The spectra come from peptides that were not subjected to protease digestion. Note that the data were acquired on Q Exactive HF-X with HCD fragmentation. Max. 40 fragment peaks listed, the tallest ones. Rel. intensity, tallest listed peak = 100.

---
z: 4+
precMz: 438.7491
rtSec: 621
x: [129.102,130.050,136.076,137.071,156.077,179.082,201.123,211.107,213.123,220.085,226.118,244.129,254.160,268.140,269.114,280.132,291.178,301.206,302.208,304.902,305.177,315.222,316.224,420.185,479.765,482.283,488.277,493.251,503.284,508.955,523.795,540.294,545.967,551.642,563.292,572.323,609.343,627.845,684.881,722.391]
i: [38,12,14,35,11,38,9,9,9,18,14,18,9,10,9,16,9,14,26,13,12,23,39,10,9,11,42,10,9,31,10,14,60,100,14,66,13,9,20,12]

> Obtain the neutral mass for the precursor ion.
First m/z − 1.00728, then × 4: 1750.967 Da.

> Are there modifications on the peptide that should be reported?
No, nothing to report.

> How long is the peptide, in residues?
The peptide has 15 residues.

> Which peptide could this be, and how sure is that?
1. VQRPQPAPRPQPRPQ: 99%

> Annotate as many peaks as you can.
y1-NH3 130.050
b2-NH3 211.107
y2-H2O 226.118
y2 244.129
internal RP 254.160
b5 2+ 305.177
y8-NH3 2+ 479.765
y8 2+ 488.277
y13 3+ 508.955
y9 2+ 523.795
y14 3+ 551.642
y10 2+ 572.323
b5 609.343
y12 2+ 684.881
y6 722.391

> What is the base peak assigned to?
m/z 551.642 corresponds to y14 3+, i.e. the last 14 residues (QRPQPAPRPQPRPQ), charge 3+.